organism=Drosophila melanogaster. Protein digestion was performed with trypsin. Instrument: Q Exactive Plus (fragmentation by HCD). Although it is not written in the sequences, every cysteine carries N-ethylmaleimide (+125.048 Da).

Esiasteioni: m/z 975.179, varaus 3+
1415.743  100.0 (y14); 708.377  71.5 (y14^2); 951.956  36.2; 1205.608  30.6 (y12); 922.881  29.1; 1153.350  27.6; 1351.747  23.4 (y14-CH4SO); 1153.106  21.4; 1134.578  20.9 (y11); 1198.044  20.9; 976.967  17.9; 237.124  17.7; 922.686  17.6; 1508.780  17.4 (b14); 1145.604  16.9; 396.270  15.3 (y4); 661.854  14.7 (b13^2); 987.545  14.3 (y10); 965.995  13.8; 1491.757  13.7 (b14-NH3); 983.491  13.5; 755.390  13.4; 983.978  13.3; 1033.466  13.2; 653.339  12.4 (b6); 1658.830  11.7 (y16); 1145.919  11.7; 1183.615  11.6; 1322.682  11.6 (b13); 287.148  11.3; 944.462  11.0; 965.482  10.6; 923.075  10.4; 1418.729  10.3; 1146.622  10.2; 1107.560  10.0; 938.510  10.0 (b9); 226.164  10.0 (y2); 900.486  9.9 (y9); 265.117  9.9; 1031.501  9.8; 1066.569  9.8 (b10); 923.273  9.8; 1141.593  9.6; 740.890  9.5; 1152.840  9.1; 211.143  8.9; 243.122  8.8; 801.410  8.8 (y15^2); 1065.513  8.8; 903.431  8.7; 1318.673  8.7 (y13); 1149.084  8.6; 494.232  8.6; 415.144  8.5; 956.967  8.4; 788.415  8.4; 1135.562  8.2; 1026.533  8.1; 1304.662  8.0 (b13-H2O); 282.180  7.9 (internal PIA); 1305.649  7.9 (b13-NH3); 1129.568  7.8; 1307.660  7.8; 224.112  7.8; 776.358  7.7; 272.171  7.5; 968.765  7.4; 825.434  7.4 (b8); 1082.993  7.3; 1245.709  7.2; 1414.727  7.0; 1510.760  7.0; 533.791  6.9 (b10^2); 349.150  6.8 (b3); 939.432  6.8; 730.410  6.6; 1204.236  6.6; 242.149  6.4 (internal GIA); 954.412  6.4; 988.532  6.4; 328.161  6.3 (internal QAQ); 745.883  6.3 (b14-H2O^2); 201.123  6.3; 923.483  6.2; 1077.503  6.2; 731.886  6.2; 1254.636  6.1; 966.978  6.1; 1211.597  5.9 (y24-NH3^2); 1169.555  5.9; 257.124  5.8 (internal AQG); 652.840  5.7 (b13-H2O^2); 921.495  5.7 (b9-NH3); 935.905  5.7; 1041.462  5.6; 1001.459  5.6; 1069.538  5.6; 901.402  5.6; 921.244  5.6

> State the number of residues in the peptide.
Residue count: 28.

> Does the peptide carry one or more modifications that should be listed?
Yes, it carries a heavy SILAC label on K4, oxidation on M18 and a heavy SILAC label on K28.

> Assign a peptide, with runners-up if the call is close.
QGYK[+8.0142]APTAIQAQGWPIAM[+15.9949]SGSNFVGIAK[+8.0142], probability 99%

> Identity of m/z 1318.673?
It is y13 at m/z 1318.673: the last 13 residues (IAMSGSNFVGIAK), charge 1+.